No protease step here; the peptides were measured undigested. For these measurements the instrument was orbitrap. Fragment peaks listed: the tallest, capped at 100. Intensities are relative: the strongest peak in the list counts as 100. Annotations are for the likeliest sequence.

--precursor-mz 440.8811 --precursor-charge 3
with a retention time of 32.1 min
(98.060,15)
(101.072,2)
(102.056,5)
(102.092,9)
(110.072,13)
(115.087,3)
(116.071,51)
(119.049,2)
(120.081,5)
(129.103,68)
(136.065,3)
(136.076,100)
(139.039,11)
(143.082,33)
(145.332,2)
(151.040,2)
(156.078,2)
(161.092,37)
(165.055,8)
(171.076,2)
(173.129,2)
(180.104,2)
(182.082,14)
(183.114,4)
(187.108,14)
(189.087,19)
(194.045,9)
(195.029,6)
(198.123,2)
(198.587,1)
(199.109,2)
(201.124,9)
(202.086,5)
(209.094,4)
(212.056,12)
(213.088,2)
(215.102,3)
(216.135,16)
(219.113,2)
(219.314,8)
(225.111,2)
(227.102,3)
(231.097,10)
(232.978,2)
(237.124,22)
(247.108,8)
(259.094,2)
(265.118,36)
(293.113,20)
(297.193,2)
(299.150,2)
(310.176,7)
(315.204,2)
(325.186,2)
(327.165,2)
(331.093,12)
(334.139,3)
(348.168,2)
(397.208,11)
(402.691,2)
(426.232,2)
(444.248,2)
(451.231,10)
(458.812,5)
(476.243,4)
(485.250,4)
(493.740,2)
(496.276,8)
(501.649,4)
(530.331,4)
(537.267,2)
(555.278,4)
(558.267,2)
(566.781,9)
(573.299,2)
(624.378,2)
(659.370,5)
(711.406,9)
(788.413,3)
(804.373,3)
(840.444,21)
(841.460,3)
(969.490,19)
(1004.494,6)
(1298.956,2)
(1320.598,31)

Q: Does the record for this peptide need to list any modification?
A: No, none.

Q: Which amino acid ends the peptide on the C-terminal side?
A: Y, that is, tyrosine.

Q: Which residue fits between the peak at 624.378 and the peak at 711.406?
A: They sit 87.028 apart, and that matches serine (S) (residue mass 87.032).

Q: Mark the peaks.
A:
182.082 y1 +Y
310.176 y2 +K
397.208 y3 +S
199.109 y3^2+
496.276 y4 +V
624.378 y5 +K
711.406 y6 +S
840.444 y7 +E
969.490 y8 +E
485.250 y8^2+
566.781 y9^2+ +Y
189.087 b2 +ST
476.243 y8-H2O^2+
558.267 y9-NH3^2+
171.076 b2-H2O
334.139 b3-H2O
161.092 a2
297.193 internal SKV-H2O
315.204 internal SKV
444.248 internal ESKV
102.056 immonium E
136.076 immonium Y

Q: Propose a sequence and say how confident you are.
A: STYEESKVSKY [0.99]